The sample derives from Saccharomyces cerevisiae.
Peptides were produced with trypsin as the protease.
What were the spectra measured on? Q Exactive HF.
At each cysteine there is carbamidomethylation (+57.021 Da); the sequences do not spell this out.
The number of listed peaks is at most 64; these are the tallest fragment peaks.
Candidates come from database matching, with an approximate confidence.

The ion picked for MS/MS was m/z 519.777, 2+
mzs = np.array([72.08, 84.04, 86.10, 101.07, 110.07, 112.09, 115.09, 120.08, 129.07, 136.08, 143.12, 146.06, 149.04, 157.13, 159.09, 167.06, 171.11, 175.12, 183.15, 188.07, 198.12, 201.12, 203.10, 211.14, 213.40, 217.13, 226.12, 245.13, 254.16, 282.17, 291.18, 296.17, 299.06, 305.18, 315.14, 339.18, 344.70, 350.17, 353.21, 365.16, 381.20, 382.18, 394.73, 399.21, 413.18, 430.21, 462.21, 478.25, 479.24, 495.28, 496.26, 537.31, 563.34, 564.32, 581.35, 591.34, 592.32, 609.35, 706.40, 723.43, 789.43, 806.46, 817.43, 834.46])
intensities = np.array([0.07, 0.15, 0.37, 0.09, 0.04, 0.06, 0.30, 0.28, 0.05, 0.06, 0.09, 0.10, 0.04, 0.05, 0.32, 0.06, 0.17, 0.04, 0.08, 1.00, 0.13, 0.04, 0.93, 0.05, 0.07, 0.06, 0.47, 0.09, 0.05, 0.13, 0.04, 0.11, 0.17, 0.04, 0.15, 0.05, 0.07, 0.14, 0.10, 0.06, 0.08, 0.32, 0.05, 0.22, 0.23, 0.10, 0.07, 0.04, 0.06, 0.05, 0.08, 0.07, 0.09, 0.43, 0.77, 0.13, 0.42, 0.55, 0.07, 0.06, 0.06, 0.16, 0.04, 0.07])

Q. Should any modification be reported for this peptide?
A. No, none to report.

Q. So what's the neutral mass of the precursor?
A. Multiplying (m/z − 1.00728) by 2 gives a neutral mass of 1037.539 Da.

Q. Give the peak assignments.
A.
- 430.21: y3
- 399.21: b3
- 496.26: b4
- 609.35: b5
- 305.18: b5²⁺
- 706.40: b6
- 834.46: b7
- 315.14: y2-H2O
- 413.18: y3-NH3
- 381.20: b3-H2O
- 382.18: b3-NH3
- 478.25: b4-H2O
- 479.24: b4-NH3
- 591.34: b5-H2O
- 592.32: b5-NH3
- 296.17: b5-H2O²⁺
- 344.70: b6-H2O²⁺
- 817.43: b7-NH3
- 101.07: a1
- 581.35: a5
- 806.46: a7
- 84.04: imm Q-NH3
- 86.10: imm L/I
- 112.09: imm R-NH3
- 159.09: imm W

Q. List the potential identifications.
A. QNRPLPQW
Posterior probability: 98%

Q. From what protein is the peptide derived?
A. Large ribosomal subunit protein eL39 (RPL39, P04650), residues 19 to 26.

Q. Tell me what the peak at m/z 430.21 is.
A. It is y3 at m/z 430.21: the last 3 residues (PQW), charge 1+.

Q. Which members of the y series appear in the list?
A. y3.

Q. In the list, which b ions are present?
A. b3, b4, b5, b6 and b7.